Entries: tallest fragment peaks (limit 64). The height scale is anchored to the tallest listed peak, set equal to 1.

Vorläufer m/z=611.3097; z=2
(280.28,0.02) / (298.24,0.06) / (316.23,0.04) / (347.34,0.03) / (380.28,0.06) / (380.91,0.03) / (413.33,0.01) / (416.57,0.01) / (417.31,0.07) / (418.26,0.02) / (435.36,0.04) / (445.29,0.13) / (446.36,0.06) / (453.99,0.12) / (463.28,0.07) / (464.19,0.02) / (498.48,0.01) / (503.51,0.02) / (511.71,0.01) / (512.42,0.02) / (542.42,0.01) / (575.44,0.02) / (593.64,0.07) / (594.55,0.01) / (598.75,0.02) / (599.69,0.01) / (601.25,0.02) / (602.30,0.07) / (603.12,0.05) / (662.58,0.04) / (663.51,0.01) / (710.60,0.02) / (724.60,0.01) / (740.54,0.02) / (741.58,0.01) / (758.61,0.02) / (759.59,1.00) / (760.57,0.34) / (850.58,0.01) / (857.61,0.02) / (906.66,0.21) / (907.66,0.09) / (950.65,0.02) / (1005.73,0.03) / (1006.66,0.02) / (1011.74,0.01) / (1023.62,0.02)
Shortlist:
#1 ESVFPSEVTAR - firm, 99%
Formula: C53H84N14O19 | Calculated monoisotopic mass: 1220.6037 Da | Backbone bonds with an ion: 5 of 10 | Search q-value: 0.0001 | Precursor neutral mass: 1220.605 Da | Stretches of unproven order: E1-S2, S6-V8, T9-R11
Matched peaks:
y3+	347.34
y6+	662.58
y7+	759.59
y7++	380.28
y8+	906.66
y8++	453.99
y9+	1005.73
y9++	503.51
b3+	316.23
b4+	463.28
b3-H2O+	298.24
b4-H2O+	445.29
b8-H2O+	857.61
a4+	435.36
b4+ iso1	464.19
y6+ iso1	663.51
y7+ iso1	760.57
y8+ iso1	907.66
y9+ iso1	1006.66

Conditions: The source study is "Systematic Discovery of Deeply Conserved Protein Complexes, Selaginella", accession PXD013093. The sample is from Selaginella moellendorffii. The sample: run type: fraction series; material: green tissue; extract: native protein extract, size exclusion chromatography; fraction: SEC fraction 26. Peptides were produced with trypsin as the protease. Data acquired on Orbitrap Fusion Lumos. Low-resolution MS/MS; allow 0.5 m/z on fragment masses.